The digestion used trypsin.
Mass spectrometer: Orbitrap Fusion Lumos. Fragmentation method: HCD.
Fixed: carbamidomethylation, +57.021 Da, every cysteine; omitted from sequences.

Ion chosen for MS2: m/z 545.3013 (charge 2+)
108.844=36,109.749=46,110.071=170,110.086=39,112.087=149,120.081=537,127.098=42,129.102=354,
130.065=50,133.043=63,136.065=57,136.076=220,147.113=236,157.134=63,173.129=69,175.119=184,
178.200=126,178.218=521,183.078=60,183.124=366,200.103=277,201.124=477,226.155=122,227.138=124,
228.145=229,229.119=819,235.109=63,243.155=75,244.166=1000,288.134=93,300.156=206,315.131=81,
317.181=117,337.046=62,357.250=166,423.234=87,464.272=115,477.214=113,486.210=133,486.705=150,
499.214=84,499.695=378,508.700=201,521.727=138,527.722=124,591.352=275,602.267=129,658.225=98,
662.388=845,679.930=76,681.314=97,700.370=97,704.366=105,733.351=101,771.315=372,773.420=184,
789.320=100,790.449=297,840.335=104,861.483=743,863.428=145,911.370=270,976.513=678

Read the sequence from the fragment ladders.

The uncharged mass of the precursor at m/z 545.3013 (2+) is 1088.588 Da.

For the y series, read from the C-terminus and start from water plus a proton (19.018):
y1 147.113: +128.095 = K
y2 244.166: +97.053 = P
y3 357.250: +113.084 = L/I
y5 591.352: +234.102 = tentatively A + Y, or F + S, or H + P, order unknown
y6 662.388: +71.036 = A
y7 790.449: +128.061 = Q
y8 861.483: +71.034 = A
y9 976.513: +115.030 = D
Whole peptide (MH+) minus the last y ion: 113.08 = L/I

Series: b; read from: N-terminus; start: a proton (1.007):
b2 229.119: +228.112 = tentatively D + L/I, or E + V, or M + P, order unknown
b3 300.156: +71.037 = A
b ion 733.351: +433.195 = an unresolved gap
MH+ less water exceeds the last b ion by 338.23, corresponding to an unresolved gap

These singly charged ions give only part of the sequence: LDAQA{234.102}LPK. Mass does not tell L from I, so L stands for either.

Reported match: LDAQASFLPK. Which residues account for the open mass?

Gap 234.102 -> SF (234.100)
The whole peptide comes to 1088.587 Da, against 1088.588 measured.

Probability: 0.99
Interpreted peaks: 120.081 is Imm-F | 129.102 is y1-H2O | 147.113 is y1 | 200.103 is internal AQ | 201.124 is a2 | 226.155 is y2-H2O | 227.138 is y2-NH3 | 229.119 is b2 | 235.109 is internal SF | 244.166 is y2 | 300.156 is b3 | 315.131 is internal DAQ | 357.250 is y3 | 591.352 is y5 | 662.388 is y6 | 733.351 is b7 | 773.420 is y7-NH3 | 790.449 is y7 | 861.483 is y8 | 976.513 is y9